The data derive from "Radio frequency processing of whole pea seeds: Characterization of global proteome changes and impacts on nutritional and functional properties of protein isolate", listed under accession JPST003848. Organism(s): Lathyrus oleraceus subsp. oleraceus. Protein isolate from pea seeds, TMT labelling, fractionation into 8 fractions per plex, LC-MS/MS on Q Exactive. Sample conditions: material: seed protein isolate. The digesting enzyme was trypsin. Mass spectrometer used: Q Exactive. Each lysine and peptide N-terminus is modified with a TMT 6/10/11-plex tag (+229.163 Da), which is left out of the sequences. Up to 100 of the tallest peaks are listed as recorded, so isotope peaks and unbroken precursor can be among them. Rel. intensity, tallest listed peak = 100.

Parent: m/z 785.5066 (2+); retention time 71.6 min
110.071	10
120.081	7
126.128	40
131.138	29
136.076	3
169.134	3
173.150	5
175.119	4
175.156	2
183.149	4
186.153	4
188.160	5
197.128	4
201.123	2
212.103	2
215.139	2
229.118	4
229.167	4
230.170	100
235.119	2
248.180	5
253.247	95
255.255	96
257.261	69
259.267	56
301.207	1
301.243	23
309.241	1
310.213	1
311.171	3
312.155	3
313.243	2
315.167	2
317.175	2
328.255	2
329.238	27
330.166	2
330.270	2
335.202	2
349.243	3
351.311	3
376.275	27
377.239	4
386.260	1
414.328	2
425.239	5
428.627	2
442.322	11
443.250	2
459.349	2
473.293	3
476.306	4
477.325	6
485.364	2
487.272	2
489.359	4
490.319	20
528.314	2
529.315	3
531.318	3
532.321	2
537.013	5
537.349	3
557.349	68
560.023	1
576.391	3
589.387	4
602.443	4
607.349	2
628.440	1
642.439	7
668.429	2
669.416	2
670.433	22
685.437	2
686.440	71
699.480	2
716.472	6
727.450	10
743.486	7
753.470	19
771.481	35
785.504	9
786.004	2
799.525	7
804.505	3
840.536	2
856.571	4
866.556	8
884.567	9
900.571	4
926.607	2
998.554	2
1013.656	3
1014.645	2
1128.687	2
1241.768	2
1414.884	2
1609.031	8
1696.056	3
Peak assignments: 230.17 -> intact tag; 686.44 -> y4; 557.35 -> b3; 126.13 -> tag reporter; 771.48 -> b5; 131.14 -> tag reporter; 329.24 -> b1; 376.28 -> y1; 301.24 -> a1; 670.43 -> b4; 490.32 -> y2; 753.47 -> b5-H2O; 442.32 -> b2; 884.57 -> b6; 785.50 -> parent²⁺; 866.56 -> b6-H2O; 799.53 -> y5; 743.49 -> a5; 642.44 -> a4; 900.57 -> y6; 856.57 -> a6; 589.39 -> y3; 312.16 -> int. DLT-H2O; 473.29 -> y2-NH3; 1013.66 -> y7; 311.17 -> int. PVN; 1241.77 -> y9; 443.25 -> int. LDLT; 414.33 -> a2; 786.00 -> parent²⁺+i; 669.42 -> y4-NH3; 668.43 -> y4-H2O; 330.17 -> int. DLT; 1128.69 -> y8; 310.21 -> int. IPV
Interpretation: VLDLTIPVNK
Confidence in the match: very high, 99%
Next best: none
Formula: C67[13C]8H130N14[15N]2O19
Mass error: +5.0 ppm
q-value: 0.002
Order not fixed by the main ion series: none